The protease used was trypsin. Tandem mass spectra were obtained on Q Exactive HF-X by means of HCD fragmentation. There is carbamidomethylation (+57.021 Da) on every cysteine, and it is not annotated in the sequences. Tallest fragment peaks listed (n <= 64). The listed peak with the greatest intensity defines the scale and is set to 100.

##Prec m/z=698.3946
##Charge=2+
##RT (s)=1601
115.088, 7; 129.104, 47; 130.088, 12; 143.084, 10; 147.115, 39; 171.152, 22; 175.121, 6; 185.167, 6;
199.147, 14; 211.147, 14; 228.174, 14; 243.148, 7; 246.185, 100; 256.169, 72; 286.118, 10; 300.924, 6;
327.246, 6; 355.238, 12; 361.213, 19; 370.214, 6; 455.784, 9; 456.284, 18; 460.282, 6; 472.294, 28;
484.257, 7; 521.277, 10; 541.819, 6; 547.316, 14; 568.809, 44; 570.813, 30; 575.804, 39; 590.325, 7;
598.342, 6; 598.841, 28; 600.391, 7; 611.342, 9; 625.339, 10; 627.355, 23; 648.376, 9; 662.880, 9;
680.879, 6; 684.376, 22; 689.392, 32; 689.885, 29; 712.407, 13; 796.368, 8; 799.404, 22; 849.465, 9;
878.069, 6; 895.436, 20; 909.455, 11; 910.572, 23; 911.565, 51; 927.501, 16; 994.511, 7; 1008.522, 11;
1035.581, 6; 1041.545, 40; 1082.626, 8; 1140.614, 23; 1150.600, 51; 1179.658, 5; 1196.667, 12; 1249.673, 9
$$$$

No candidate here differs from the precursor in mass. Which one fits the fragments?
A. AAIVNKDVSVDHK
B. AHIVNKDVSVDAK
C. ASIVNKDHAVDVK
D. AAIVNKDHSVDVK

Option D: AAIVNKDHSVDVK. Totals of matched b and y ions: 15 for A, 3 for B, 8 for C and 22 for D.

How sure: confident
Ions assigned: 246.185 y2, 256.169 b3, 1150.600 b11, 129.104 y1-H2O, 1041.545 y9, 147.115 y1, 575.804 b11 2+, 689.392 precursor-H2O 2+, 570.813 y10 2+, 689.885 precursor-NH3 2+, 1140.614 y10, 627.355 y11 2+, 684.376 y6, 799.404 y7, 361.213 y3, 927.501 y8, 228.174 a3, 547.316 y5, 712.407 b7, 130.088 y1-NH3, 355.238 b4, 521.277 y9 2+, 143.084 b2, 625.339 b12 2+, 849.465 b8, 1249.673 b12, 662.880 y12 2+, 243.148 internal-NK, 115.088 a2, 327.246 a4, 1035.581 b10, 460.282 y4
Likely co-fragmented peptide: VVNGNPNVKPVTR [z=2] - 175.121 y1, 199.147 b2, 370.214 b4, 472.294 y4, 484.257 b5, 600.391 y5